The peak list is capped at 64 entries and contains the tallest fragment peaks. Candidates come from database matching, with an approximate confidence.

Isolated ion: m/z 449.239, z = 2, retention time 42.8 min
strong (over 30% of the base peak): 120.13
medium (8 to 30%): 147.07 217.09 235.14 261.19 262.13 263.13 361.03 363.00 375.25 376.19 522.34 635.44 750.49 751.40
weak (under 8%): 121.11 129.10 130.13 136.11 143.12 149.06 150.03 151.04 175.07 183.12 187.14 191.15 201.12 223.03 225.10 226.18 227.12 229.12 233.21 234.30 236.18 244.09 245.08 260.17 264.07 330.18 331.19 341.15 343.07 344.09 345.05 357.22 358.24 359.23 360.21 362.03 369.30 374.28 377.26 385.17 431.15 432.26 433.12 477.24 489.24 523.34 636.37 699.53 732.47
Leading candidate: FDLFLDK
Est. probability: 0.99
Other possibilities: nothing close
PTMs: none; Formula: C44H64N8O12; Calculated monoisotopic mass: 896.4644 Da; Share of listed intensity explained: 42%; Backbone bonds with an ion: 6 of 6; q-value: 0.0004; Protein match: Carbohydrate-binding, CenC-like protein (Ccel_0881, B8I8M0); Order taken from the database: none
Peaks accounted for:
129.10,y1-H2O+
147.07,y1+
235.14,a2+
244.09,y2-H2O+
262.13,y2+
263.13,b2+
375.25,y3+
376.19,b3+
377.26,b3+ iso1
522.34,y4+
635.44,y5+
636.37,b5+
750.49,y6+
751.40,b6+

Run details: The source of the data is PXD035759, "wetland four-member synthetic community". Sample details: organism: Ruminiclostridium cellulolyticum + Desulfovibrio vulgaris + Methanospirillum hungatei + Methanosaeta concilii; strain: H10 + Hildenborough + JF-1 + GP6; material: cells (quad-culture cell pellet); medium: modified VM medium with 10 g/L cellulose. Enzyme: trypsin. Instrument = LTQ Orbitrap Elite; fragmentation = HCD. Fragments were measured at unit resolution, so match them within 0.5 m/z.